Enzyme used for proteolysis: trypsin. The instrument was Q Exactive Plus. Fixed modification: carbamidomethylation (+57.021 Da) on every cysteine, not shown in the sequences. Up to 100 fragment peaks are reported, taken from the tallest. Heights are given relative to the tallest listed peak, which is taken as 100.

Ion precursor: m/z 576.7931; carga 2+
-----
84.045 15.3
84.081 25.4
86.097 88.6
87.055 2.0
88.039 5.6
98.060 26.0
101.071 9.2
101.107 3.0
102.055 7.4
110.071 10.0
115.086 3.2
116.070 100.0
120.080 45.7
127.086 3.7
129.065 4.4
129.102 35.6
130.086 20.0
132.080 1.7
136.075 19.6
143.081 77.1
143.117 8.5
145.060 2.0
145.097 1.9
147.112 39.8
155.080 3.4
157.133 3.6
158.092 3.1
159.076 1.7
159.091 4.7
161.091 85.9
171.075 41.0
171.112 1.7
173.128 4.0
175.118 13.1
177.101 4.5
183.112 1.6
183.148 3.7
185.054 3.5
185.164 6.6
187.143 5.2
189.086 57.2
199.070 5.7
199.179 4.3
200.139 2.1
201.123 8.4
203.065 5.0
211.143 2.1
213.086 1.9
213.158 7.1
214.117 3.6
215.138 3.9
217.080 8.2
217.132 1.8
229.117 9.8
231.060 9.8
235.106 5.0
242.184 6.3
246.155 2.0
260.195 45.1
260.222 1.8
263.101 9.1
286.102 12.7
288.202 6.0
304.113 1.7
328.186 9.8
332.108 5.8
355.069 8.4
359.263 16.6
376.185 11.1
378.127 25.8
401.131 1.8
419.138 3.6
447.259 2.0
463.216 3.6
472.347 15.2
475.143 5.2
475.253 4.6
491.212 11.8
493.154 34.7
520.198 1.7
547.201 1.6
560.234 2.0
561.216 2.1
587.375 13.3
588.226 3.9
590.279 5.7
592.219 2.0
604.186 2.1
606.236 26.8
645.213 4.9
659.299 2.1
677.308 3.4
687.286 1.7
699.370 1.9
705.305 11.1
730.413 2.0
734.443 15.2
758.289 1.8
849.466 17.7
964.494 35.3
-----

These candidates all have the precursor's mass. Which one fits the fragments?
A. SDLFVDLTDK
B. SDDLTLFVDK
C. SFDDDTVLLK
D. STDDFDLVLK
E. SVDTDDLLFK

It is D, STDDFDLVLK.

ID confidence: 0.99
Fragment matches: immonium K-NH3 = 84.081, immonium L/I = 86.097, immonium D = 88.039, immonium K = 101.107, immonium F = 120.080, y1-H2O = 129.102, y1-NH3 = 130.086, y1 = 147.112, a2 = 161.091, b2-H2O = 171.075, internal LV-CO = 185.164, b2 = 189.086, internal TD-H2O = 199.070, internal DL-CO = 201.123, internal DD-CO = 203.065, internal LV = 213.158, internal TD = 217.080, internal DL = 229.117, internal DD = 231.060, internal DF-CO = 235.106, y2-H2O = 242.184, y2 = 260.195, internal DF = 263.101, b3-H2O = 286.102, b3 = 304.113, internal DLV = 328.186, internal TDD = 332.108, y3 = 359.263, internal FDL = 376.185, internal DDF = 378.127, b4-H2O = 401.131, b4 = 419.138, y4 = 472.347, internal FDLV = 475.253, internal DFDL = 491.212, internal DDFD = 493.154, y5 = 587.375, y6 = 734.443, y7 = 849.466, y8 = 964.494